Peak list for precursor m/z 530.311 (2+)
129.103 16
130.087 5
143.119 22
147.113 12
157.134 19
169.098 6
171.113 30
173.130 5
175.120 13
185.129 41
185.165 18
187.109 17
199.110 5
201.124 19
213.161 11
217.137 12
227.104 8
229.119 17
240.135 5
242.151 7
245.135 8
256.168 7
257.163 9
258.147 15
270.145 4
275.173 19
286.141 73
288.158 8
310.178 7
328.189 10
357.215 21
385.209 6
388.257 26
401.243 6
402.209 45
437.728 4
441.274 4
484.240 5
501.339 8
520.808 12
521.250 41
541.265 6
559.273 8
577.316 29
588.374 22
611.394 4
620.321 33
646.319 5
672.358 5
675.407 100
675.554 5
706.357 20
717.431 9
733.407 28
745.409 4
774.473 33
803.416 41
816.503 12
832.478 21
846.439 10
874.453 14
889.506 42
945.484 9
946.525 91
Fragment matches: y1 147.113, y2 275.173, y3 388.257, y4 501.339, y5 588.374, y6 675.407, y7 774.473, y8 889.506, y9 946.525, b2 171.113, b3 286.141, b4 385.209, b6 559.273, b7 672.358, y1-H2O 129.103, y1-NH3 130.087, y2-H2O 257.163, b6-H2O 541.265, a2 143.119, a3 258.147, a4 357.215, int. VS-H2O 169.098, int. SI-CO 173.130, int. VS 187.109, int. SI 201.124, int. IQ 242.151, int. SSI-H2O 270.145, int. SSI 288.158, int. SSII 401.243
Peptide call: LGDVSSIIQK
Reliability: high
Next best: none in contention
Modified residues: none | Calculated monoisotopic mass: 1058.5972 Da | Bonds covered: 9 of 9 | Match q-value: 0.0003 | Observed mass: 1058.607 Da | Order not fixed by the main ion series: none

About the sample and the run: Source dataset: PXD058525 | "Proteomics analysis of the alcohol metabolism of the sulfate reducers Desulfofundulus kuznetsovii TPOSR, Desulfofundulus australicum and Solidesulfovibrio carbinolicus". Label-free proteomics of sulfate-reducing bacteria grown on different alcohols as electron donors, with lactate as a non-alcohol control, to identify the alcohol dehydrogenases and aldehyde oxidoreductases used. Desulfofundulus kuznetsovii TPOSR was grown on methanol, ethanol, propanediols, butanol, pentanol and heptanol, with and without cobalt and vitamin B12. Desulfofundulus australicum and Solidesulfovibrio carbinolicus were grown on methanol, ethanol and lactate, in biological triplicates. The sample: material: cells; genotype: wild type; treatment: electron donor: methanol; dose: 20 mM; medium: sulfate basal medium with cobalt and vitamin B12; time: mid-exponential phase. The sample was digested using trypsin. Fragmentation: HCD; instrument: Orbitrap Exploris 480.